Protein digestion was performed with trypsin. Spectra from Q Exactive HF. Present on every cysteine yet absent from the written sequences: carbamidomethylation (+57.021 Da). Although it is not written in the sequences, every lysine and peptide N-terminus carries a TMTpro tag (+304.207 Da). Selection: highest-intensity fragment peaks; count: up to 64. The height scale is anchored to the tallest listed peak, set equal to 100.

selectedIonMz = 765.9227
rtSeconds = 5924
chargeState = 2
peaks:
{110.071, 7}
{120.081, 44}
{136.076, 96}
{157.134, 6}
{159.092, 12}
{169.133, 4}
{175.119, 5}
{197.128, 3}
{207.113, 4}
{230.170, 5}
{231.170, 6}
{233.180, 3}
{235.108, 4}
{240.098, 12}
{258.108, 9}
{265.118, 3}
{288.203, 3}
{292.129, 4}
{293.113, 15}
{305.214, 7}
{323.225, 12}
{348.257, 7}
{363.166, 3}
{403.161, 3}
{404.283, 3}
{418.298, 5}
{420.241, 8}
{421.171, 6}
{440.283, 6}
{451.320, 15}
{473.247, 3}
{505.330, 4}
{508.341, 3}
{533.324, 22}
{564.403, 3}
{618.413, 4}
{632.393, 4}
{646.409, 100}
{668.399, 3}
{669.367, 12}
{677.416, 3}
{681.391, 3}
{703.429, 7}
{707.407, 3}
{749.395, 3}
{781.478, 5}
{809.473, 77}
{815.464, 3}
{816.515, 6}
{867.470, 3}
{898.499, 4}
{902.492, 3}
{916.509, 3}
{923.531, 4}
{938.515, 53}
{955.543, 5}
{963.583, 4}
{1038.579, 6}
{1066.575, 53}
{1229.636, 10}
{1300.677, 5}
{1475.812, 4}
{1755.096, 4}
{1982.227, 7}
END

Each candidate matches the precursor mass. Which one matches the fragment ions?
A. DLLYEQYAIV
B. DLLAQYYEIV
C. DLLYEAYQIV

Option: A; peptide: DLLYEQYAIV.

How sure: very strong, 99%
Peak assignments: [(646.409, "b3+"), (136.076, "immonium Y"), (809.473, "b4+"), (938.515, "b5+"), (1066.575, "b6+"), (533.324, "b2+"), (293.113, "int. YE"), (240.098, "int. EQ-H2O"), (1229.636, "b7+"), (258.108, "int. EQ"), (420.241, "b1+"), (305.214, "tag ion"), (421.171, "int. YEQ"), (1038.579, "a6+"), (231.170, "y2+"), (781.478, "a4+"), (1300.677, "b8+"), (235.108, "int. YA"), (618.413, "a3+"), (292.129, "int. QY"), (207.113, "int. YA-CO"), (505.330, "a2+"), (265.118, "int. YE-CO"), (363.166, "int. QYA"), (403.161, "int. YEQ-H2O")]